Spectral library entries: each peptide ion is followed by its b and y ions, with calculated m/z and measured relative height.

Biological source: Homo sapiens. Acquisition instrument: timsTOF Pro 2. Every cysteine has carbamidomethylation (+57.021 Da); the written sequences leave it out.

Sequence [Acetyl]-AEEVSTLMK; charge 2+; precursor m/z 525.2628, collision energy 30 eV
807.428|100.0 y7
492.285|92.4 y4
579.317|84.9 y5
678.385|83.0 y6
471.209|81.2 b4
278.153|79.2 y2
243.098|45.3 b2
372.140|41.5 b3
391.237|20.8 y3
936.471|20.8 y8

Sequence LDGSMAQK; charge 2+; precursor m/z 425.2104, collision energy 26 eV
736.329|100.0 y7
621.302|99.7 y6
346.208|28.8 y3
564.281|16.9 y5
229.118|12.9 b2
275.171|12.3 y2
477.249|11.7 y4

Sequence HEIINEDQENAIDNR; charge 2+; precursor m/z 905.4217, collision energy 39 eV
267.109|100.0 b2
380.193|70.6 b3
493.277|70.6 b4
404.189|58.8 y3
289.162|45.1 y2
851.389|43.1 b7
588.310|41.2 y5
959.454|41.2 y8
979.448|19.6 b8

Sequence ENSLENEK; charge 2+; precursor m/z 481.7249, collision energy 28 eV
519.241|100.0 y4
632.325|70.7 y5
390.198|61.7 y3
719.357|59.2 y6
244.093|32.3 b2
331.125|16.4 b3
573.251|13.9 b5
833.400|12.4 y7
276.155|11.9 y2

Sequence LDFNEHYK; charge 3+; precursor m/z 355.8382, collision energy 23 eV
310.176|100.0 y2
576.278|57.1 y4
447.235|32.9 y3
690.321|31.4 y5
229.118|14.3 b2

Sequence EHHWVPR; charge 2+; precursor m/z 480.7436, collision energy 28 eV
557.319|100.0 y4
371.240|77.4 y3
694.378|77.0 y5
267.109|54.8 b2
404.168|45.2 b3
272.172|25.3 y2
590.247|15.7 b4
689.315|12.3 b5
831.437|10.0 y6

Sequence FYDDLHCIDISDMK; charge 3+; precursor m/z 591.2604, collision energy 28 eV
747.814|100.0 b12²⁺
646.784|86.8 b10²⁺
731.321|84.6 y12²⁺
813.334|61.5 b13²⁺
311.139|58.3 b2
812.853|58.3 y13²⁺
541.193|56.1 b4
673.808|56.1 y11²⁺
593.296|42.8 y5
821.407|39.6 y7
278.153|34.1 y2
491.223|30.8 y8²⁺
426.166|28.6 b3
616.294|26.4 y10²⁺
708.323|12.1 y6